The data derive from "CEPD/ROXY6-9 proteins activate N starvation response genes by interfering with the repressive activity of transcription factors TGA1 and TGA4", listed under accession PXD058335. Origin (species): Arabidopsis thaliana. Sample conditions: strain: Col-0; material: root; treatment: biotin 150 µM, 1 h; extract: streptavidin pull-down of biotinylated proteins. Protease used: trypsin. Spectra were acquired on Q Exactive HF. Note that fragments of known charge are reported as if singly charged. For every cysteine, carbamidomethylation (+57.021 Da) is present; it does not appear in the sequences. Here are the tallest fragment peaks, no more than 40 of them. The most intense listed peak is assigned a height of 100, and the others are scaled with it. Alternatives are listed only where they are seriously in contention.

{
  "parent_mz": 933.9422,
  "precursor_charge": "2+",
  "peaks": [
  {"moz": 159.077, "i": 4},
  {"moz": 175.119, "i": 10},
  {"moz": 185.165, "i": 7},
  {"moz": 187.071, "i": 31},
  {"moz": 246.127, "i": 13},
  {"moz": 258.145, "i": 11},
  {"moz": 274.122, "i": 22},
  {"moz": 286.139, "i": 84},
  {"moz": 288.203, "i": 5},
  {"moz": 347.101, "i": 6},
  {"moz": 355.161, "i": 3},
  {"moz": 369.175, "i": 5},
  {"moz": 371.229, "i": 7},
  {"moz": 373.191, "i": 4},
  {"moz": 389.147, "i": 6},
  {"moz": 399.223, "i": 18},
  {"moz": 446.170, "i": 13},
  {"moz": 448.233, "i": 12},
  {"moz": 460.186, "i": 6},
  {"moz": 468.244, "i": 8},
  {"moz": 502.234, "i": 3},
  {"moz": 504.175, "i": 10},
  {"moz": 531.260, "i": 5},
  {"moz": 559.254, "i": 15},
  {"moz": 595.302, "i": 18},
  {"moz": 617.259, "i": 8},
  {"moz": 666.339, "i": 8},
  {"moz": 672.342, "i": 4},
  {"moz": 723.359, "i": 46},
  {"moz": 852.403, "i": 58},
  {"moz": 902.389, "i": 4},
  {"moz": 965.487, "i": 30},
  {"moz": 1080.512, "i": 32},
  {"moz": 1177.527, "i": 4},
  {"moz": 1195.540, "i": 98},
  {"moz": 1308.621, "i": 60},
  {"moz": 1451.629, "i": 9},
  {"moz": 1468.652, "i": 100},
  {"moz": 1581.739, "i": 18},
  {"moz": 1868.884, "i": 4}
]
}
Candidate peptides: {"GEVICIDDIEGAFCLR": "99%"}
PTMs: only the fixed ones | Formula: C79H127N21O27S2 | Precursor mass error: +2.5 ppm | Matched intensity: 92% | Bonds covered: 14 of 15 | Observed mass: 1865.870 Da
Interpreted peaks:
mz,ion
175.119,y1 +R
288.203,y2 +L
448.233,y3 +C
595.302,y4 +F
666.339,y5 +A
723.359,y6 +G
852.403,y7 +E
965.487,y8 +I
1080.512,y9 +D
1195.540,y10 +D
1308.621,y11 +I
1468.652,y12 +C
1581.739,y13 +I
187.071,b2 +GE
286.139,b3 +V
399.223,b4 +I
559.254,b5 +C
672.342,b6 +I
902.389,b8 +DD
1177.527,y10-18
1451.629,y12-17
159.077,a2
258.145,a3
371.229,a4
531.260,a5
246.127,int IC-28
274.122,int IC
373.191,int VIC
389.147,int CID
502.234,int EVIC
504.175,int CIDD